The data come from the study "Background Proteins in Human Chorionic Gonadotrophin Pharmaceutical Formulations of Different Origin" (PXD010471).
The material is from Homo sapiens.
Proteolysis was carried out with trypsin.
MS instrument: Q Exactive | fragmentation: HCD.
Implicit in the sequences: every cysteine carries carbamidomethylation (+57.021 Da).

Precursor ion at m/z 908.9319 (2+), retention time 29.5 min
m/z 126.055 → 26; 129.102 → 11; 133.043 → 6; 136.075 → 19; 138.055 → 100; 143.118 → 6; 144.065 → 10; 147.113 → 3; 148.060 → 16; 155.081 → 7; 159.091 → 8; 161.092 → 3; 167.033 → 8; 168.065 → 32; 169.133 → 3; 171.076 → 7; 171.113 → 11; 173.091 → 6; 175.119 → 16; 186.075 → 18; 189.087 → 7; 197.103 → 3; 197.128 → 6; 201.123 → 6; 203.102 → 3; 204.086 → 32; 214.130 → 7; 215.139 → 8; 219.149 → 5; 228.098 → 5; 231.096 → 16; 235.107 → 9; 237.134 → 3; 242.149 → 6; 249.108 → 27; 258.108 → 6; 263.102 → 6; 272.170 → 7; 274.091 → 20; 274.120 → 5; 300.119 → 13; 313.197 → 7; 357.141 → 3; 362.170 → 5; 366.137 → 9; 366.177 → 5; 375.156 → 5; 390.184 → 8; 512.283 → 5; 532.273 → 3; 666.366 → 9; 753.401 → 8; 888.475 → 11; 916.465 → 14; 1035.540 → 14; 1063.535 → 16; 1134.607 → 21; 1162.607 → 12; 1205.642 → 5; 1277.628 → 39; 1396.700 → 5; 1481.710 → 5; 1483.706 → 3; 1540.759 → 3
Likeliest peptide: GRVPAGQSYFVDFGSTE
Est. probability: 99%
Molecular formula: C81H117N21O27
Mass error: +3.6 ppm
Intensity explained: 34%
Cleavages seen: 11 of 16
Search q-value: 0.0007
Protein's organism: Homo sapiens
Measured neutral mass: 1815.849 Da
Peptide ends: one end was not made by the enzyme
Identified fragments:
136.08  Y immonium
148.06  y1+
197.10  b2-NH3+
214.13  b2+
231.10  y2-H2O+
249.11  y2+
313.20  b3+
362.17  internal-FVD
375.16  y4-H2O+
532.27  b10++
666.37  b7+
753.40  b8+
916.47  b9+
1035.54  a10+
1063.54  b10+
1134.61  a11+
1162.61  b11+
1277.63  b12+
1481.71  b14+